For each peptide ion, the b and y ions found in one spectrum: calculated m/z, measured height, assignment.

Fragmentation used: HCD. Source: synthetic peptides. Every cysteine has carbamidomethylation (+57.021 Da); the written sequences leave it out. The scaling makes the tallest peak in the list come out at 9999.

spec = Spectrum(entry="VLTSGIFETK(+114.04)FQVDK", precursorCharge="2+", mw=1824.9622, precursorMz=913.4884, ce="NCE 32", ions=[(147.1128, 1600, "y1"), (213.1598, 5800, "b2"), (262.1397, 3000, "y2"), (361.2082, 1600, "y3"), (458.2609, 1800, "b5"), (489.2667, 2099, "y4"), (636.3351, 3899, "y5"), (807.4121, 1300, "y13^2"), (878.4730, 2700, "y6"), (979.5207, 3601, "y7"), (1108.5634, 4799, "y8"), (1255.6317, 9999, "y9"), (1368.7158, 1999, "y10"), (1425.7373, 2400, "y11"), (1512.7693, 1500, "y12"), (1613.8170, 1500, "y13")])

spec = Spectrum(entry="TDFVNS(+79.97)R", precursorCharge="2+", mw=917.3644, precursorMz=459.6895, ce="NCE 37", ions=[(175.1190, 7299, "y1"), (217.0819, 9999, "b2"), (364.1503, 1100, "b3"), (456.1602, 500, "y3"), (555.2286, 1300, "y4")])

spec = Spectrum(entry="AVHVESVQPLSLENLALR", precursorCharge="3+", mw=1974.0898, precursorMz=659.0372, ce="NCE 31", ions=[(175.1190, 1100, "y1"), (288.2030, 700, "y2"), (308.1717, 1899, "b3"), (312.1610, 200, "b6^2"), (359.2401, 1300, "y3"), (361.6952, 500, "b7^2"), (407.2401, 1500, "b4"), (425.7245, 1700, "b8^2"), (472.3242, 700, "y4"), (474.2509, 1200, "b9^2"), (530.7929, 100, "b10^2"), (536.2827, 1800, "b5"), (563.3350, 1999, "y10^2"), (574.3090, 300, "b11^2"), (586.3671, 2800, "y5"), (623.3148, 2900, "b6"), (695.3723, 200, "b13^2"), (715.4097, 4299, "y6"), (722.3832, 2500, "b7"), (828.4938, 2700, "y7"), (850.4418, 6401, "b8"), (915.5258, 9999, "y8"), (1028.6099, 1200, "y9"), (1060.5786, 200, "b10"), (1125.6626, 4599, "y10")])

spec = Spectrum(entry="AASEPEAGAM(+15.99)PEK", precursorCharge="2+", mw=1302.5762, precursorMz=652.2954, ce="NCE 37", ions=[(143.0815, 7206, "b2"), (147.1128, 1323, "y1"), (230.1135, 5146, "b3"), (276.1554, 588, "y2"), (359.1561, 735, "b4"), (373.2082, 9999, "y3"), (473.2209, 7060, "y9^2"), (520.2436, 1911, "y4"), (591.2807, 882, "y5"), (648.3021, 3676, "y6"), (719.3392, 6616, "y7"), (848.3818, 3235, "y8"), (945.4346, 9413, "y9"), (1074.4772, 294, "y10"), (1161.5093, 441, "y11")])

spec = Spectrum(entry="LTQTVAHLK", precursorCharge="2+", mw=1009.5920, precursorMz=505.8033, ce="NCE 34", ions=[(147.1128, 1700, "y1"), (215.1390, 3401, "b2"), (260.1969, 2199, "y2"), (284.1843, 300, "y5^2"), (334.7081, 100, "y6^2"), (343.1976, 200, "b3"), (397.2558, 3999, "y3"), (398.7374, 800, "y7^2"), (444.2453, 300, "b4"), (449.2613, 1899, "y8^2"), (468.2929, 4699, "y4"), (567.3613, 3601, "y5"), (614.3508, 200, "b6"), (668.4090, 9999, "y6"), (751.4097, 700, "b7"), (796.4676, 5297, "y7"), (897.5153, 3601, "y8")])

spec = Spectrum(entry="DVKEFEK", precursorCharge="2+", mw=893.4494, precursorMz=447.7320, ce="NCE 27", ions=[(147.1128, 2400, "y1"), (215.1026, 1500, "b2"), (276.1554, 500, "y2"), (340.6843, 3200, "y5^2"), (343.1976, 200, "b3"), (390.2185, 9999, "y6^2"), (423.2238, 1400, "y3"), (472.2402, 800, "b4"), (552.2664, 4299, "y4"), (619.3086, 700, "b5"), (680.3614, 8998, "y5"), (748.3512, 800, "b6"), (779.4298, 200, "y6")])

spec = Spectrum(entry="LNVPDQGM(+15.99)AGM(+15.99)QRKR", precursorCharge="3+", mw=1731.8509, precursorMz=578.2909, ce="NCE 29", ions=[(175.1190, 500, "y1"), (228.1343, 9901, "b2"), (327.2027, 1100, "b3"), (597.7952, 1700, "y10^2"), (655.3086, 1000, "y11^2"), (703.8350, 9999, "y12^2"), (753.3692, 1200, "y13^2"), (810.3907, 600, "y14^2")])

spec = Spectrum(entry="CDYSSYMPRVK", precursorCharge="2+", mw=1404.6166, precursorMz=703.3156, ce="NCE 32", ions=[(147.1128, 1250, "y1"), (246.1812, 312, "y2"), (276.0649, 9999, "b2"), (402.2823, 417, "y3"), (439.1282, 4167, "b3"), (499.3351, 6874, "y4"), (526.1602, 833, "b4"), (565.7868, 1562, "y9^2"), (623.3002, 417, "y10^2"), (630.3755, 3645, "y5"), (793.4389, 4270, "y6"), (880.4709, 7187, "y7"), (967.5030, 9374, "y8"), (1130.5663, 5209, "y9"), (1245.5933, 1250, "y10")])

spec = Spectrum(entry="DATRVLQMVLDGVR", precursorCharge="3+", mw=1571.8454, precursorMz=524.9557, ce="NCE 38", ions=[(175.1190, 1999, "y1"), (187.0713, 700, "b2"), (222.6137, 200, "b4^2"), (272.1479, 100, "b5^2"), (274.1874, 200, "y2"), (328.6899, 300, "b6^2"), (331.2088, 9599, "y3"), (392.7192, 600, "b7^2"), (444.2201, 1400, "b4"), (446.2358, 4299, "y4"), (458.2395, 200, "b8^2"), (543.2885, 2099, "b5"), (559.3198, 9999, "y5"), (643.3741, 200, "y11^2"), (656.3726, 3401, "b6"), (658.3882, 3701, "y6"), (693.8979, 1300, "y12^2"), (729.4165, 100, "y13^2"), (784.4312, 7001, "b7"), (789.4287, 2700, "y7"), (915.4717, 3999, "b8"), (917.4873, 800, "y8"), (1014.5401, 700, "b9"), (1030.5714, 100, "y9")])

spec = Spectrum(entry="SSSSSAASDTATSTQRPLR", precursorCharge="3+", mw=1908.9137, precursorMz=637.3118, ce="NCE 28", ions=[(175.0713, 2125, "b2"), (175.1190, 375, "y1"), (262.1034, 375, "b3"), (385.2558, 250, "y3"), (565.8174, 1875, "y10^2"), (623.3309, 1374, "y11^2"), (666.8469, 6376, "y12^2"), (702.3655, 9999, "y13^2"), (737.8840, 7997, "y14^2"), (781.4001, 7875, "y15^2"), (824.9161, 6000, "y16^2"), (868.4321, 8373, "y17^2"), (911.9481, 500, "y18^2")])

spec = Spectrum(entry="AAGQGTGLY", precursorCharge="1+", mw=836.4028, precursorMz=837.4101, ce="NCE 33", ions=[(143.0815, 7958, "b2"), (182.0812, 3654, "y1"), (200.1030, 2688, "b3"), (295.1652, 2258, "y2"), (328.1616, 5698, "b4"), (352.1867, 645, "y3"), (385.1830, 3547, "b5"), (510.2558, 3225, "y5"), (543.2521, 3010, "b7"), (638.3144, 9999, "y6"), (656.3362, 3979, "b8"), (695.3359, 2043, "y7")])

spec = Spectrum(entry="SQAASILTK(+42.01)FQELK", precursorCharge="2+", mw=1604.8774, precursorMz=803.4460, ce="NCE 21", ions=[(147.1128, 2300, "y1"), (216.0979, 4499, "b2"), (260.1969, 3200, "y2"), (287.1350, 4699, "b3"), (358.1721, 4099, "b4"), (389.2395, 3899, "y3"), (445.2041, 1100, "b5"), (517.2980, 2500, "y4"), (558.2882, 2300, "b6"), (664.3665, 4499, "y5"), (671.3723, 2600, "b7"), (834.4720, 2900, "y6"), (935.5197, 7597, "y7"), (942.5255, 1000, "b9"), (1048.6038, 9999, "y8"), (1161.6877, 3401, "y9"), (1217.6525, 700, "b11"), (1248.7198, 5200, "y10"), (1319.7570, 2400, "y11"), (1346.6951, 900, "b12"), (1390.7941, 2700, "y12"), (1459.7792, 900, "b13")])